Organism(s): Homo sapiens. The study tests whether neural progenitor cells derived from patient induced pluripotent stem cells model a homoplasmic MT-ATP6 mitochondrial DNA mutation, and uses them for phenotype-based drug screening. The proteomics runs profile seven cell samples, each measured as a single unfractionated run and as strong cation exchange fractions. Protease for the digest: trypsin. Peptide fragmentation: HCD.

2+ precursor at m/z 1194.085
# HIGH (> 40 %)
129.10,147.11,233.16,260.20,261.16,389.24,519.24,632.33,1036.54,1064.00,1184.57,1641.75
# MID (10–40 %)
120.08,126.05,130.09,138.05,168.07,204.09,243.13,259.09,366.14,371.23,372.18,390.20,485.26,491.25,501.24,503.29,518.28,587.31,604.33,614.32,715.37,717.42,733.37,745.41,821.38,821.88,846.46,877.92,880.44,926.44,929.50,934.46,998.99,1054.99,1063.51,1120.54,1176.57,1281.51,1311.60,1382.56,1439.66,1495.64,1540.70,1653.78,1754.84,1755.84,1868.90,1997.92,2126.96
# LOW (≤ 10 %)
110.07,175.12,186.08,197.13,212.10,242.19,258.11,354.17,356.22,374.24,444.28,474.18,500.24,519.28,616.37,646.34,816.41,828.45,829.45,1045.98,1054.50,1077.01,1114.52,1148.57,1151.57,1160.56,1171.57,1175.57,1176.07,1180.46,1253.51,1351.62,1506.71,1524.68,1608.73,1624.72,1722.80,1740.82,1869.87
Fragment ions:
m/z 147.11: y_1 +K
m/z 260.20: y_2 +I
m/z 389.24: y_3 +E
m/z 518.28: y_4 +E
m/z 646.34: y_5 +Q
m/z 733.37: y_6 +S
m/z 880.44: y_7 +F
m/z 1036.54: y_8 +R
m/z 1151.57: y_9 +D
m/z 1311.60: y_10 +C(cam)
m/z 1439.66: y_11 +Q
m/z 1540.70: y_12 +T
m/z 1641.75: y_13 +T
m/z 821.38: y_13++
m/z 1754.84: y_14 +L
m/z 877.92: y_14++
m/z 934.46: y_15++ +L
m/z 998.99: y_16++ +E
m/z 1063.51: y_17++ +E
m/z 261.16: b_2 +FL
m/z 390.20: b_3 +E
m/z 519.24: b_4 +E
m/z 632.33: b_5 +L
m/z 745.41: b_6 +L
m/z 846.46: b_7 +T
m/z 1506.71: b_12
m/z 1653.78: b_13 +F
m/z 1740.82: b_14 +S
m/z 1997.92: b_16 +QE
m/z 2126.96: b_17 +E
m/z 1064.00: b_17++
m/z 1120.54: b_18++ +I
m/z 129.10: y_1-H2O
m/z 130.09: y_1-NH3
m/z 242.19: y_2-H2O
m/z 371.23: y_3-H2O
m/z 715.37: y_6-H2O
m/z 1624.72: y_13-NH3
m/z 1054.50: y_17-H2O++
m/z 501.24: b_4-H2O
m/z 614.32: b_5-H2O
m/z 828.45: b_7-H2O
m/z 929.50: b_8-H2O
m/z 1722.80: b_14-H2O
m/z 1054.99: b_17-H2O++
m/z 233.16: a_2
m/z 491.25: a_4
m/z 604.33: a_5
m/z 717.42: a_6
m/z 1184.57: precursor-H2O++
m/z 243.13: int LE
m/z 258.11: int QE
m/z 259.09: int EE
m/z 354.17: int LEE-H2O
m/z 356.22: int ELL
m/z 372.18: int LEE
m/z 474.18: int SQEE
m/z 485.26: int LEEL
m/z 500.24: int QEEI
m/z 120.08: imm F
m/z 821.88: y_13++ 13C
m/z 829.45: b_7-H2O 13C
m/z 1755.84: y_14 13C
Possible identities:
  FLEELLTTQC(cam)DRFSQEEIK with an M+1 precursor (90%)
Modified residues: carbamidomethylation on C10
Calculated mass: 2385.1522 Da
Protein match: Myosin regulatory light chain 11 (MYL11, Q96A32)
Protein positions: 119-137
Taxon: Homo sapiens
Residues whose order the peaks leave open: F1-L2